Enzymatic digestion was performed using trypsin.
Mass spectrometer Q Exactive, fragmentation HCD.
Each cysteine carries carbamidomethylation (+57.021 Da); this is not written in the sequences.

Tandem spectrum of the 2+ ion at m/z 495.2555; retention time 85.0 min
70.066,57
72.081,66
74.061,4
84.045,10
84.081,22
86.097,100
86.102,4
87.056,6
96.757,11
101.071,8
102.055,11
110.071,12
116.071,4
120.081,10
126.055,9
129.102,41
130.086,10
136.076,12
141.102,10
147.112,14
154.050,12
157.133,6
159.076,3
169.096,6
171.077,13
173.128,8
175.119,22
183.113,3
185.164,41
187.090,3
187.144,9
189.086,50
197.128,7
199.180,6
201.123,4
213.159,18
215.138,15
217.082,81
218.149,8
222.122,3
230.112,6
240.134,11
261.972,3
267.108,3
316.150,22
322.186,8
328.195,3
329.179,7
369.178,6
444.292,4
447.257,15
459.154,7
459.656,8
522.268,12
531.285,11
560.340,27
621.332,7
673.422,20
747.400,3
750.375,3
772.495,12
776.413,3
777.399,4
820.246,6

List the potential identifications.
[Gln->pyro-Glu]-QKEVAEFR
Confidence in the match: 0.99

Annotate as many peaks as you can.
- 175.12: y1
- 322.19: y2
- 522.27: y4
- 621.33: y5
- 750.38: y6
- 240.13: b2
- 369.18: b3
- 222.12: b2-H2O
- 84.05: a1
- 72.08: immonium V
- 84.08: immonium K-NH3
- 101.07: immonium Q
- 102.06: immonium E
- 120.08: immonium F
Probable second peptide in the scan: SEVLLTQAK, 2+, precursor 494.79. Ions: y1 147.11, b2 217.08, y2 218.15, b3 316.15, y4 447.26, y5 560.34, y6 673.42, y7 772.50